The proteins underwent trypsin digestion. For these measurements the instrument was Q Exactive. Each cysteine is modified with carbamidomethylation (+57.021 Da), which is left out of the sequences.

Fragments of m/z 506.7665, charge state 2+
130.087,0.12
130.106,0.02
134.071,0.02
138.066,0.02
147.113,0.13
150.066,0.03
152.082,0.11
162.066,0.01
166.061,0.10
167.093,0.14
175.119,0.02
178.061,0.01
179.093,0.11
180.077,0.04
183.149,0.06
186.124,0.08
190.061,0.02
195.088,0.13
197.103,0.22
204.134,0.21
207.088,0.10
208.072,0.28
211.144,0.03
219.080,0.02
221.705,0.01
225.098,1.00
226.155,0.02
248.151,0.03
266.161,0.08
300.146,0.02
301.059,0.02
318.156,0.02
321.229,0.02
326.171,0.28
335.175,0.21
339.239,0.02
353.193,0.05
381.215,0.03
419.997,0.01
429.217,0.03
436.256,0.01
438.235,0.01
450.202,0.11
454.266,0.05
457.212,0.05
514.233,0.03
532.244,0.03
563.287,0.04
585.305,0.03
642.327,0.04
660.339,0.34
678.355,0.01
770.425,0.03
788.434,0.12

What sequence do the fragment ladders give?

The precursor ion at m/z 506.7665 carries charge 2+, so its neutral mass is 1011.518 Da.

In the y series, reading runs from the C-terminus and begins at water plus a proton (19.018):
y1 147.113: +128.095 = K
y2 204.134: +57.021 = G
y3 335.175: +131.041 = M
y4 450.202: +115.027 = D
y5 563.287: +113.085 = L/I
y6 660.339: +97.052 = P
y7 788.434: +128.095 = K
Last y -> MH+ (whole peptide): 224.09 = a gap that may be H + S (this step gives no order)

The b ions, taken from the N-terminus, build up from a proton (1.007):
b2 225.098: +224.091 = a gap that may be H + S (this step gives no order)
b3 353.193: +128.095 = K
b(n) 678.355: +325.162 = a gap, not read here
How far from the last b ion to MH+ minus water? 316.16 = a gap, not read here

Reading, N- to C-terminus: [224.091 Da]KPLDMGK (unresolved stretches are given as masses). Leu and Ile weigh the same, so both are written L.

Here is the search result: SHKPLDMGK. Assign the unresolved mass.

224.091 = SH (calculated 224.091)
The whole peptide comes to 1011.517 Da, against 1011.518 measured.

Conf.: firm, 99%
Peaks accounted for:
130.087  y1-NH3
147.113  y1
183.149  PL-CO internal
186.124  y2-H2O
197.103  a2
204.134  y2
207.088  b2-H2O
211.144  PL internal
225.098  b2
226.155  KP internal
266.161  HK internal
326.171  PLD internal
335.175  y3
339.239  KPL internal
353.193  b3
450.202  y4
454.266  KPLD internal
457.212  PLDM internal
514.233  PLDMG internal
563.287  y5
642.327  y6-H2O
660.339  y6
678.355  b6
770.425  y7-H2O
788.434  y7